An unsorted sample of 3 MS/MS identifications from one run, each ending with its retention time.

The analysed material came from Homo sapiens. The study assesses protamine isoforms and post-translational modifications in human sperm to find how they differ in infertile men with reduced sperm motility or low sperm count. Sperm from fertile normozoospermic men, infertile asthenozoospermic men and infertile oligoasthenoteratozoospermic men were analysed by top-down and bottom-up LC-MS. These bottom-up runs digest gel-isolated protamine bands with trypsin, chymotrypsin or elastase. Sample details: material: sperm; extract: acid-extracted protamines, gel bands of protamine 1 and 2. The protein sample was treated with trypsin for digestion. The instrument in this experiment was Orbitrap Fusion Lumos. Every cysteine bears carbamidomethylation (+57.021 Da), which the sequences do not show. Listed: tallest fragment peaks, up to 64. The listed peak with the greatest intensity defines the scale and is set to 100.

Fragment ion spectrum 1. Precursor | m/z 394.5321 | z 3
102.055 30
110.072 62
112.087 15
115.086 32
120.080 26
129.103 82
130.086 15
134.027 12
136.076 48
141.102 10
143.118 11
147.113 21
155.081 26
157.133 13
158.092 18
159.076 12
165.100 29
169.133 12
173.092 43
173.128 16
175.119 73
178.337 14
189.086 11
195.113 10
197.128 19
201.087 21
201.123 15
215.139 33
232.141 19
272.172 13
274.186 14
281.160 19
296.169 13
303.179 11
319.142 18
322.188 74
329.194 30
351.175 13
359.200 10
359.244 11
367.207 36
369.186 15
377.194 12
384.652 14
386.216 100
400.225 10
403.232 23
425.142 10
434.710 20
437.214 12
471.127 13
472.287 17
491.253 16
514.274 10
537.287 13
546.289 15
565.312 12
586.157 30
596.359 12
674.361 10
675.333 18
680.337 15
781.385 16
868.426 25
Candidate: AELSTDKDFR (99%)
Fragment annotation: y1 175.119, y2 322.188, y3 437.214, y4 565.312, y5 680.337, y6 781.385, y7 868.426, y7²⁺ 434.710, y8²⁺ 491.253, b2 201.087, y1-NH3 158.092, a2 173.092, immonium E 102.055, immonium R-NH3 112.087, immonium F 120.080
RT (min): 14.5

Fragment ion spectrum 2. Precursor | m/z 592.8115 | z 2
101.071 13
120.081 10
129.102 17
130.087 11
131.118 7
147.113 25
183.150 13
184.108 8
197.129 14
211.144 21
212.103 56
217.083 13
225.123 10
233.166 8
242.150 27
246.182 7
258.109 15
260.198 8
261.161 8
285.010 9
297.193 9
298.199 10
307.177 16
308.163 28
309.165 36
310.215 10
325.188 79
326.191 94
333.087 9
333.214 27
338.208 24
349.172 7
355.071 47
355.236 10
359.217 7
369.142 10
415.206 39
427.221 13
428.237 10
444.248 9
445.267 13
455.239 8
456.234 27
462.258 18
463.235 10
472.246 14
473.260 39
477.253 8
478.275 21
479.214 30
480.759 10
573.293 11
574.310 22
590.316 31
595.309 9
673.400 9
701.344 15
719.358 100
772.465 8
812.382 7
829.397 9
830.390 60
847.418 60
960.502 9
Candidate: (-17.03)-QLLQEQESVK (99%)
Fragment annotation: y1 147.113, y2 246.182, y3 333.214, y4 462.258, y5 590.316, y6 719.358, y7 847.418, y8 960.502, y8²⁺ 480.759, b2 225.123, b3 338.208, b5 595.309, y1-H2O 129.102, y1-NH3 130.087, y4-H2O 444.248, y5-NH3 573.293, y6-H2O 701.344, y7-NH3 830.390, y7-H2O²⁺ 415.206, y8-NH3²⁺ 472.246, a2 197.129, a3 310.215, internal-LLQ 355.236, immonium Q 101.071
RT (min): 21.1

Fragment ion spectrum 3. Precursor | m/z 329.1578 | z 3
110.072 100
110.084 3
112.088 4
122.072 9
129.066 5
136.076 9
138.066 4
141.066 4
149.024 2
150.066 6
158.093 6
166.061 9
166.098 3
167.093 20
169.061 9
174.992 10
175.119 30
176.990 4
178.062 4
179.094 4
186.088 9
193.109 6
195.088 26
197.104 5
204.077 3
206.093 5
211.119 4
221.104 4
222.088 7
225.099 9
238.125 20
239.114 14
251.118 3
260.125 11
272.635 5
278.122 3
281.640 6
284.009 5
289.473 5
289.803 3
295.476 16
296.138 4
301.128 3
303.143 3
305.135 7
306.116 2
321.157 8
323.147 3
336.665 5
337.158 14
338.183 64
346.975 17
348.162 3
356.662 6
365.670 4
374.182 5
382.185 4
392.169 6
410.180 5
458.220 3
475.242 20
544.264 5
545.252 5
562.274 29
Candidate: THGQSHYR (99%)
Fragment annotation: y1 175.119, y2 338.183, y3 475.242, y3²⁺ 238.125, y4 562.274, y4²⁺ 281.640, y6²⁺ 374.182, y7³⁺ 295.476, b2 239.114, b3 296.138, y1-NH3 158.093, y2-NH3 321.157, y3-NH3 458.220, y4-H2O 544.264, y4-NH3 545.252, y4-H2O²⁺ 272.635, y5-H2O²⁺ 336.665, y5-NH3²⁺ 337.158, y6-NH3²⁺ 365.670, b2-H2O 221.104, b3-H2O 278.122, a2 211.119, internal-HG-CO 167.093, internal-GQ 186.088, internal-HG 195.088, internal-SH-CO 197.104, internal-SH 225.099, internal-HY 301.128, internal-HGQ 323.147, internal-HGQS 410.180, immonium H 110.072, immonium R-NH3 112.088, immonium Y 136.076
RT (min): 7.7